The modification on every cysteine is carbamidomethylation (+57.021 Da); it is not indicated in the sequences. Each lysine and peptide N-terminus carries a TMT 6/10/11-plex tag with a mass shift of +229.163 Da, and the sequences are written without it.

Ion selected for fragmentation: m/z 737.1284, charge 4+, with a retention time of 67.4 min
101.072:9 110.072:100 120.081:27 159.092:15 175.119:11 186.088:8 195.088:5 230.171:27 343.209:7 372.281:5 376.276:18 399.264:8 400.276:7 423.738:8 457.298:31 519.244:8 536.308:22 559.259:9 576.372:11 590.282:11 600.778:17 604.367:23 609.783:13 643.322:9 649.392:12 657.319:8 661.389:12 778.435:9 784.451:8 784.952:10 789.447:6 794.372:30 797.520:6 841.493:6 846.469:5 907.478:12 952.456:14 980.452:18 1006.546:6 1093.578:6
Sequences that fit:
  CEAFGWHTIIVDGHSVEELCK - 0.99
PTMs: only the fixed ones
Molecular formula: C125[13C]8H203N31[15N]2O38S2
Mass error: +7.7 ppm
Explained intensity: 67%
Backbone bonds with an ion: 13 of 20
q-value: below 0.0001
Organism: Mus musculus
Precursor neutral mass: 2944.484 Da
Fragment annotation: 110.072: imm H, 794.372: b5, 230.171: whole tag, 120.081: imm F, 536.308: y2, 376.276: y1, 980.452: b6, 600.778: b8-H2O²⁺, 159.092: imm W, 952.456: a6, 609.783: b8²⁺, 907.478: y5, 649.392: y3, 590.282: b3, 778.435: y4, 559.259: b7²⁺, 519.244: b2, 657.319: b9-H2O²⁺, 1006.546: y6, 1093.578: y7, 195.088: int. GH

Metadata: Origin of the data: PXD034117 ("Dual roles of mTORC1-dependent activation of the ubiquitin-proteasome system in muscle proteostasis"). The material is from Mus musculus. Recorded for this sample: material: skeletal muscle. Proteins were proteolysed with trypsin. Mass spectrometer: Q Exactive HF.